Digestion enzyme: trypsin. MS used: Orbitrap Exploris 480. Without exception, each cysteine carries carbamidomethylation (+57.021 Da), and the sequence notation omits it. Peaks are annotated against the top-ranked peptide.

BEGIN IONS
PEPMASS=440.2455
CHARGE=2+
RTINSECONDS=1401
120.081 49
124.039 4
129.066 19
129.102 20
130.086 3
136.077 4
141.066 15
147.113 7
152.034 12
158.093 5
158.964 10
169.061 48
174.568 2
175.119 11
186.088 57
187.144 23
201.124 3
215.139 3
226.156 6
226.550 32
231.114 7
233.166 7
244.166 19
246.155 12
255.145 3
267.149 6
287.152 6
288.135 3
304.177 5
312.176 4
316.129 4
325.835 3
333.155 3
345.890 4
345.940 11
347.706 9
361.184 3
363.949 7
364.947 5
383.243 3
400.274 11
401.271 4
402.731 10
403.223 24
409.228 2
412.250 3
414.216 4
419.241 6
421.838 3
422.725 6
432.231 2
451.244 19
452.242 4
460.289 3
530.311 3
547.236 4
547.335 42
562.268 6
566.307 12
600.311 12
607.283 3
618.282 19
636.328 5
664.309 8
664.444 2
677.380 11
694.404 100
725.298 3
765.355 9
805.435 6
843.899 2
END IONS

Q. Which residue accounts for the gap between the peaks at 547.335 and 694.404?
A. The interval measures 147.069 and matches phenylalanine (F), residue mass 147.068.

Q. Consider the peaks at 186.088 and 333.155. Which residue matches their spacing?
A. The step is 147.067; phenylalanine (F) has residue mass 147.068 and matches it.

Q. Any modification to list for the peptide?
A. The answer is no.

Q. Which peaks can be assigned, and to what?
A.
- y(1), 147.113
- y(2), 244.166
- y(4), 547.335
- y(5), 694.404
- y(5)²⁺, 347.706
- b(2), 186.088
- b(3), 333.155
- b(5), 636.328
- y(1)-H2O, 129.102
- y(1)-NH3, 130.086
- y(2)-H2O, 226.156
- y(3)-NH3, 383.243
- y(4)-NH3, 530.311
- y(5)-NH3, 677.380
- y(6)-NH3, 805.435
- y(6)-NH3²⁺, 403.223
- b(2)-NH3, 169.061
- b(3)-NH3, 316.129
- a(2), 158.093
- internal-FR, 304.177
- internal-FFR, 451.244
- immonium F, 120.081

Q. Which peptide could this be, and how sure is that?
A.
* GQFFRPK	high, 98%

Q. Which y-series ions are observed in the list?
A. y1, y2, y4 and y5.

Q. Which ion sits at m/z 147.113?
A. The ion at m/z 147.113 is y(1), corresponding to the last residue (K), charge 1+.

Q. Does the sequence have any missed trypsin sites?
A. Count: 0.